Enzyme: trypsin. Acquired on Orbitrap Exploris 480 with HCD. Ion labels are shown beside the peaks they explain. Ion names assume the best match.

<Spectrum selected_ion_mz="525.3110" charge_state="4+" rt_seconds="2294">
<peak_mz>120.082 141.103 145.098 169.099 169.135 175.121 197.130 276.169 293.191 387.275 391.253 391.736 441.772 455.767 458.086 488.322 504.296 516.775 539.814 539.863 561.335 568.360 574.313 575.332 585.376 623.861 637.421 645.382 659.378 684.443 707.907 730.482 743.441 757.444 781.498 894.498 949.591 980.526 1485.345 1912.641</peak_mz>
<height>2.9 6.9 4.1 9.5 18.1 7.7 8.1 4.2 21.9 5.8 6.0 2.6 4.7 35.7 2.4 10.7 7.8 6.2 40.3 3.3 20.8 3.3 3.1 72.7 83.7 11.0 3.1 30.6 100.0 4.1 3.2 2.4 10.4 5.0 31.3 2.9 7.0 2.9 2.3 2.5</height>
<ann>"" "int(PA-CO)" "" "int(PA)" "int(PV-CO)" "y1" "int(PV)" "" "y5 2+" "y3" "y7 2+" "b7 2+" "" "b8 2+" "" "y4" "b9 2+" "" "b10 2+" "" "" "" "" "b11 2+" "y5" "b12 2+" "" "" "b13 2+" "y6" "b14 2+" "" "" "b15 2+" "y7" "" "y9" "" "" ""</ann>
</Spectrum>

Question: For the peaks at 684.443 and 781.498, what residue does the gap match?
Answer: Delta = 97.055; match: proline (P) (residue mass 97.053).

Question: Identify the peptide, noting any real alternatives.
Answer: SRRPSVVQPAAPAPVPTIVR, almost certain, 99%

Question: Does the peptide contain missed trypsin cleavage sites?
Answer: 1 (after R2).

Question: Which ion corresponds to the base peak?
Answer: m/z 659.378, ion b13 2+, the first 13 residues (SRRPSVVQPAAPA), charge 2+.